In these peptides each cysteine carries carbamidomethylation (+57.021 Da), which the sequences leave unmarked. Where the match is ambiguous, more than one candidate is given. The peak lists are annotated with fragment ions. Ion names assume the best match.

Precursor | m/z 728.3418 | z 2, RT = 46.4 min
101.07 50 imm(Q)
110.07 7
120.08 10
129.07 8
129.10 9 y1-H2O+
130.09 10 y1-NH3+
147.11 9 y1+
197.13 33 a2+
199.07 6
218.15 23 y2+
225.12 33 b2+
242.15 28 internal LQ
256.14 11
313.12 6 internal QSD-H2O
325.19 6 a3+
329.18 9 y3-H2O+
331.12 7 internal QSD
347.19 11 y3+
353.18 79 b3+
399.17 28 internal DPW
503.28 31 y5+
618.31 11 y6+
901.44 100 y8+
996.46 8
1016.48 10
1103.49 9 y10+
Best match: [Gln->pyro-Glu]-QLQSDPWDGVEAK (prob. 99%)
PTMs: cyclisation to pyroglutamate on the N-terminus
Chemical formula: C64H94N16O23
Theoretical neutral mass: 1454.6678 Da
Precursor error: +0.9 ppm
Share of listed intensity explained: 89%
Backbone bonds with an ion: 8 of 12
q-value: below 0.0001
Species: Caulobacter vibrioides

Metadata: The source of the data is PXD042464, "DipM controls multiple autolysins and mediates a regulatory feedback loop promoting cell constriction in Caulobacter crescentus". Sampled organism(s): Caulobacter vibrioides. Sample details: strain: NA1000 derivative; material: cells; extract: anti-FLAG co-immunoprecipitation after formaldehyde crosslinking. Proteins were digested with trypsin. Note that the data were acquired on Q Exactive Plus with HCD fragmentation.